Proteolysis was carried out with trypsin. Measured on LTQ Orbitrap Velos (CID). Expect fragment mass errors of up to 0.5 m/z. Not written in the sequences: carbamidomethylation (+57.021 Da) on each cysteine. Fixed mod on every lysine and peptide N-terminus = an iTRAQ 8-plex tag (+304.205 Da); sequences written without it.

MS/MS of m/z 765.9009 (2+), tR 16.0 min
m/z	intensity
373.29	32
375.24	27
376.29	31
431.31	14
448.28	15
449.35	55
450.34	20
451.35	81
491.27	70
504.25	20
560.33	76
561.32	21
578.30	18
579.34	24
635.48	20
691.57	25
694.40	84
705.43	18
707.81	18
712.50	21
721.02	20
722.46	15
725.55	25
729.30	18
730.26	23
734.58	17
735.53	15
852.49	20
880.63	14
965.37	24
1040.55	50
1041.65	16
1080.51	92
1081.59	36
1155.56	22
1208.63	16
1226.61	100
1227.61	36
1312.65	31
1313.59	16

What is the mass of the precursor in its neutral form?
1529.787 Da, where the mass equals 2 times (m/z − 1.00728).

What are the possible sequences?
ADCSNIDK (firm, 99%)

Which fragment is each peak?
451.35: y1
880.63: y5
1040.55: y6
1155.56: y7
578.30: y7++
376.29: b1
491.27: b2
852.49: b5
965.37: b6
1080.51: b7
1041.65: y6 iso1
1081.59: b7 iso1

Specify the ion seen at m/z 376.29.
The ion b1 gives the peak at m/z 376.29; it corresponds to the first residue (A), charge 1+.